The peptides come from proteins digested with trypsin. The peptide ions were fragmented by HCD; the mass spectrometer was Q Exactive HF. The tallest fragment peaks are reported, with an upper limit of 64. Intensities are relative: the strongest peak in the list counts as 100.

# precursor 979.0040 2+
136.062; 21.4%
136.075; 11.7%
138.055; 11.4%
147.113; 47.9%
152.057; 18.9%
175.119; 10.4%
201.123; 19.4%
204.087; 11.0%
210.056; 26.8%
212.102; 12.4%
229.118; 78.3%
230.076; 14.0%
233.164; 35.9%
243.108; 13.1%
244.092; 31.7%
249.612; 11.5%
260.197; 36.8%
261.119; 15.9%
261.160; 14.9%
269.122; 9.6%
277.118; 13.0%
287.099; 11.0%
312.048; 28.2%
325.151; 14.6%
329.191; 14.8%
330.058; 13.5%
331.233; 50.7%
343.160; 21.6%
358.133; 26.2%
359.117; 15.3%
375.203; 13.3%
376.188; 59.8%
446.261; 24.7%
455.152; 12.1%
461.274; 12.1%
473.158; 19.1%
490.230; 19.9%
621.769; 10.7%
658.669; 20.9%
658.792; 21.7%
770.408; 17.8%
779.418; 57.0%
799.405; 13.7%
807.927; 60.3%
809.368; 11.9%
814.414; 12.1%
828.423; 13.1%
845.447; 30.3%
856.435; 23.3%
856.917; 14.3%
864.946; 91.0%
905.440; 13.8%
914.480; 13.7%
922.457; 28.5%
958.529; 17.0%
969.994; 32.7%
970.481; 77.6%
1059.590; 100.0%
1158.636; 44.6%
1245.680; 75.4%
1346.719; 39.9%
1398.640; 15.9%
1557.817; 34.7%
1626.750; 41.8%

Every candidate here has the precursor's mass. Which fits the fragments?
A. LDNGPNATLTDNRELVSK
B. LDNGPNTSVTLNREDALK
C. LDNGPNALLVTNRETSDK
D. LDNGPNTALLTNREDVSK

Pick B, LDNGPNTSVTLNREDALK. b and y ions with a match: 9 for A, 18 for B, 9 for C and 10 for D.

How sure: very strong, 99%
Peak annotations: 1059.59: y9; 864.95: y16 2+; 229.12: b2; 970.48: p-NH3 2+; 1245.68: y11; 807.93: y15 2+; 779.42: y14 2+; 331.23: y3; 147.11: y1; 1158.64: y10; 1626.75: b15; 1346.72: y12; 260.20: y2; 1557.82: y14; 969.99: p-H2O 2+; 845.45: y7; 922.46: y17 2+; 446.26: y4; 856.44: y16-NH3 2+; 343.16: b3; 201.12: a2; 770.41: y14-H2O 2+; 958.53: y8; 325.15: b3-H2O; 230.08: int DN; 799.41: y15-NH3 2+; 828.42: y7-NH3; 212.10: int PN; 287.10: int DNG; 269.12: int NGP